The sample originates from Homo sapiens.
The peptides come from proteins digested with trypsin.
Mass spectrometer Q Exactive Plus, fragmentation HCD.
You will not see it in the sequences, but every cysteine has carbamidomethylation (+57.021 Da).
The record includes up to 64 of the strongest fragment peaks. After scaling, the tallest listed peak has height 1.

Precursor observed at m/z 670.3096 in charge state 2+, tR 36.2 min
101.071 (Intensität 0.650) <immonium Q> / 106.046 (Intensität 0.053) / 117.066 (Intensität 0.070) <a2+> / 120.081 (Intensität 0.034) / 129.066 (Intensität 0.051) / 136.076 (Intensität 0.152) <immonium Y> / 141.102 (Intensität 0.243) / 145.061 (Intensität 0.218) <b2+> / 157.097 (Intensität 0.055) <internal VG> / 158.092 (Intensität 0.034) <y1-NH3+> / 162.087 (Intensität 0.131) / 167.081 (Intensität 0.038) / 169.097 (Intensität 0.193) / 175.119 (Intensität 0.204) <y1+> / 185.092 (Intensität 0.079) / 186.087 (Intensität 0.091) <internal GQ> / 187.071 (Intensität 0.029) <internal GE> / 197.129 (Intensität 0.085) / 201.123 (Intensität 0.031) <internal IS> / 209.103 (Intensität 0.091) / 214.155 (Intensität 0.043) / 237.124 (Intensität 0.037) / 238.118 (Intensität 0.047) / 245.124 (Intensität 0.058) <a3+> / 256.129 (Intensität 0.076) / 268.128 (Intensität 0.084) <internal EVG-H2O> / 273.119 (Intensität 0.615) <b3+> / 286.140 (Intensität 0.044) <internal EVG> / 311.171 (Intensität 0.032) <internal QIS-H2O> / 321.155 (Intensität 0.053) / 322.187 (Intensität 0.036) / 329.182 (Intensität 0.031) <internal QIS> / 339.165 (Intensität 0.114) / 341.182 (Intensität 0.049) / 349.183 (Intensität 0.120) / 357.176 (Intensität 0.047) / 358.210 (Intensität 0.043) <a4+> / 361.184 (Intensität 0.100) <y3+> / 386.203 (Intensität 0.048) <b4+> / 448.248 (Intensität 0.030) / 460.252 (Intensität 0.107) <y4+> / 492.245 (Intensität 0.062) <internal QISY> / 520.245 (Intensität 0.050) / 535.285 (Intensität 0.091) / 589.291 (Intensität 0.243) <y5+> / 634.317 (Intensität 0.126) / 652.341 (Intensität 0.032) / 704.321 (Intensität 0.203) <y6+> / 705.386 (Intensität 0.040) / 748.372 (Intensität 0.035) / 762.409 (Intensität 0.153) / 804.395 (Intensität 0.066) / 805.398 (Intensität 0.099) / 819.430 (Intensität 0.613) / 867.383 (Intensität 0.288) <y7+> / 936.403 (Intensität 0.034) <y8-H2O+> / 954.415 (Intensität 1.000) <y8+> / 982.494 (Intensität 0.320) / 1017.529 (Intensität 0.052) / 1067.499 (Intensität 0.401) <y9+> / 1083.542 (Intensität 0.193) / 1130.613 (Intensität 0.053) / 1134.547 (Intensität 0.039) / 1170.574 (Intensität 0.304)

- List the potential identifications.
  SGQISYDEVGER, probability 0.99

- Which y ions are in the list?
  y1, y3, y4, y5, y6, y7, y8 and y9.

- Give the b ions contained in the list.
  b2, b3 and b4.